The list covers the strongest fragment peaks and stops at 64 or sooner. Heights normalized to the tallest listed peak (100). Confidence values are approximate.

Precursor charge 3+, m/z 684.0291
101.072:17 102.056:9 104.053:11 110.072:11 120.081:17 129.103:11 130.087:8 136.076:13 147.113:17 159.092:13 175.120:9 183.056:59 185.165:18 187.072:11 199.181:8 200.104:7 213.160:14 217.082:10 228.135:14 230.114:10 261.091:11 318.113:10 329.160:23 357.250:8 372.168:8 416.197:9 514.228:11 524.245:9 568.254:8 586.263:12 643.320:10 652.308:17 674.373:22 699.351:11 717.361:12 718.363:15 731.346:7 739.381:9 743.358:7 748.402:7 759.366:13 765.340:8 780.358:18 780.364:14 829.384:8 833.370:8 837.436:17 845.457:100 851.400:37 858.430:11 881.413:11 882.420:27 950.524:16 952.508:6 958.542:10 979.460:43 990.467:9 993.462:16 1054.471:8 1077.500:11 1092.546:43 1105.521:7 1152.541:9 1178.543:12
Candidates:
1. HLGSEQQAQLLPSVC[Carbamidomethyl]AAIK (near certain, 99%)
Molecular formula: C88H148N26O28S
Species: Trypanosoma brucei
Observed mass: 2049.065 Da
Order taken from the database: H1-E5, S13-I18
Marked peaks:
101.072 17 Q immonium
102.056 9 E immonium
104.053 11 ?
110.072 11 H immonium
120.081 17 ?
129.103 11 y1-H2O
130.087 8 y1-NH3
136.076 13 ?
147.113 17 y1
159.092 13 ?
175.120 9 ?
183.056 59 ?
185.165 18 ?
187.072 11 ?
199.181 8 ?
200.104 7 ?
213.160 14 ?
217.082 10 ?
228.135 14 ?
230.114 10 ?
261.091 11 ?
318.113 10 ?
329.160 23 ?
357.250 8 ?
372.168 8 ?
416.197 9 int. C[Carbamidomethyl]AAI
514.228 11 ?
524.245 9 b5
568.254 8 ?
586.263 12 int. PSVC[Carbamidomethyl]AA
643.320 10 ?
652.308 17 b6
674.373 22 ?
699.351 11 ?
717.361 12 ?
718.363 15 ?
731.346 7 ?
739.381 9 ?
743.358 7 ?
748.402 7 y7
759.366 13 ?
765.340 8 ?
780.358 18 ?
780.364 14 b7
829.384 8 ?
833.370 8 ?
837.436 17 ?
845.457 100 y8
851.400 37 b8
858.430 11 ?
881.413 11 ?
882.420 27 ?
950.524 16 ?
952.508 6 ?
958.542 10 y9
979.460 43 b9
990.467 9 ?
993.462 16 ?
1054.471 8 ?
1077.500 11 ?
1092.546 43 b10
1105.521 7 ?
1152.541 9 ?
1178.543 12 ?

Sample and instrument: Organism of origin: Trypanosoma brucei. The sample: material: cells; time: bloodstream form. Protease for the digest: trypsin. Acquisition instrument: Q Exactive. Where isotope peaks gave a fragment's charge, it was converted to its singly charged m/z.